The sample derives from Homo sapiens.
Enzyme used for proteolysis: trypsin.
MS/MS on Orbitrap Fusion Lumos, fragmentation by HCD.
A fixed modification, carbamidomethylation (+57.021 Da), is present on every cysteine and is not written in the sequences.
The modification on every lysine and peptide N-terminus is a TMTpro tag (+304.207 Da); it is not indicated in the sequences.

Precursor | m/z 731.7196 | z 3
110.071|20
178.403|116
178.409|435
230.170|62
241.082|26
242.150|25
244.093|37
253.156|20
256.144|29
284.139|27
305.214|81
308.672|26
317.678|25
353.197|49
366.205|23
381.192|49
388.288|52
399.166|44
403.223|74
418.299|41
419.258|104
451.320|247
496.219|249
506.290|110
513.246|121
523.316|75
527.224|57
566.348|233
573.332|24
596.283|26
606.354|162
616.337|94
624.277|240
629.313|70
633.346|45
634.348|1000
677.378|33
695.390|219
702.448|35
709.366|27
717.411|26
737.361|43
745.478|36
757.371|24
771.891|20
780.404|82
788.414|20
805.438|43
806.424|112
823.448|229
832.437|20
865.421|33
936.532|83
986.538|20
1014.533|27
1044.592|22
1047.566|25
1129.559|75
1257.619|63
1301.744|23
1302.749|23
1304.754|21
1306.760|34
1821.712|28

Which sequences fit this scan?
NSQPPWDQIQEDK (prob. 99%)

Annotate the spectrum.
internal QI 242.150 | internal DQ 244.093 | internal PW-CO 256.144 | internal PW 284.139 | intact tag 305.214 | internal PPW 381.192 | internal PWD 399.166 | y4-H2O^2 403.223 | b1 419.258 | y1 451.320 | internal PPWD 496.219 | b2 506.290 | internal PWDQ 527.224 | y2 566.348 | a3 606.354 | b3-H2O 616.337 | internal PPWDQ 624.277 | b3 634.348 | y3-H2O 677.378 | y3 695.390 | internal PPWDQI 737.361 | y10-NH3^2 771.891 | y10^2 780.404 | y4-H2O 805.438 | y4-NH3 806.424 | y4 823.448 | y5 936.532 | a6 986.538 | b6 1014.533 | y6-NH3 1047.566 | b7 1129.559 | b8 1257.619